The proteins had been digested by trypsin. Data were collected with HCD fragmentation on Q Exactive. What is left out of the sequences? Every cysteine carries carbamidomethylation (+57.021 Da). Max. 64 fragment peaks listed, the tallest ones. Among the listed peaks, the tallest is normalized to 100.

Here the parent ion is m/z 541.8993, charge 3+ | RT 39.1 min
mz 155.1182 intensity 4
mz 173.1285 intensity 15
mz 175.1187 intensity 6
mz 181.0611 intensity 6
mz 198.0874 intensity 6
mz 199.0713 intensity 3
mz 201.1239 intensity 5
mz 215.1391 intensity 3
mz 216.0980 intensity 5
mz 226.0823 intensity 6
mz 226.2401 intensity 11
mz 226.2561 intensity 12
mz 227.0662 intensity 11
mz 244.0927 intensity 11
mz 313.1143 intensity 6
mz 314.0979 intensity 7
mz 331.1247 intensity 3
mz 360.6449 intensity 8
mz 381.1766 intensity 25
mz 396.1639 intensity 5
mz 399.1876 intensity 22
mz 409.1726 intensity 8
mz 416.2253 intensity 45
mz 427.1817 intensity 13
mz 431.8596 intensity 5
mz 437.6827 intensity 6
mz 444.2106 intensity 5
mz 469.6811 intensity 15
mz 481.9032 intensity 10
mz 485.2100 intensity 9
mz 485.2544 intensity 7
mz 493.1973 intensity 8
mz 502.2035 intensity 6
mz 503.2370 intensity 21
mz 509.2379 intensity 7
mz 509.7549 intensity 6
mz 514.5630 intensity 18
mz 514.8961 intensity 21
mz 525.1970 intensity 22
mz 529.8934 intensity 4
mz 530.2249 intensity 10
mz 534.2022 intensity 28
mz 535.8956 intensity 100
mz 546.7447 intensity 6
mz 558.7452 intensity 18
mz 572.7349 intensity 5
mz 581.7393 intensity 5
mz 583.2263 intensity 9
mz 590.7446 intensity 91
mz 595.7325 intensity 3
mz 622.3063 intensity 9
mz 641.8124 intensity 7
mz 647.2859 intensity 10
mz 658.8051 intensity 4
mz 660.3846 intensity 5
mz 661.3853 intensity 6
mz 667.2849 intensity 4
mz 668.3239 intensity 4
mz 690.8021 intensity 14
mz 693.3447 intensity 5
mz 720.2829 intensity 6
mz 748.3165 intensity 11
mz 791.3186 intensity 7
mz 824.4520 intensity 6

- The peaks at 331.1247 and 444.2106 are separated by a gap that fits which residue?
  Gap: 113.0859 | Match: leucine or isoleucine (L/I) | Residue mass: 113.0841

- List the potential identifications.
  - QDSILEM(+15.99)AHS(+79.97)PGSR 99%

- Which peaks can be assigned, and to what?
  internal SI-28 173.1285, y1 175.1187, internal SI 201.1239, a2 216.0980, b2-18 226.0823, b2-17 227.0662, b2 244.0927, b3-18 313.1143, b3-17 314.0979, b3 331.1247, y6^2+ 360.6449, y7^2+ 396.1639, y4 416.2253, b4-17 427.1817, y11^3+ 431.8596, y8-64^2+ 437.6827, b4 444.2106, y8^2+ 469.6811, y9-98^2+ 485.2100, y9-64^2+ 502.2035, prec-98^3+ 509.2379, y9-18^2+ 525.1970, y9^2+ 534.2022, prec-18^3+ 535.8956, y10-64^2+ 558.7452, y10-18^2+ 581.7393, y5 583.2263, y10^2+ 590.7446, b10-18^2+ 595.7325, y6-98 622.3063, y12-98^2+ 641.8124, y11^2+ 647.2859, y12-64^2+ 658.8051, b6-18 668.3239, y12^2+ 690.8021, y7-98 693.3447, y6 720.2829, y13^2+ 748.3165, y7 791.3186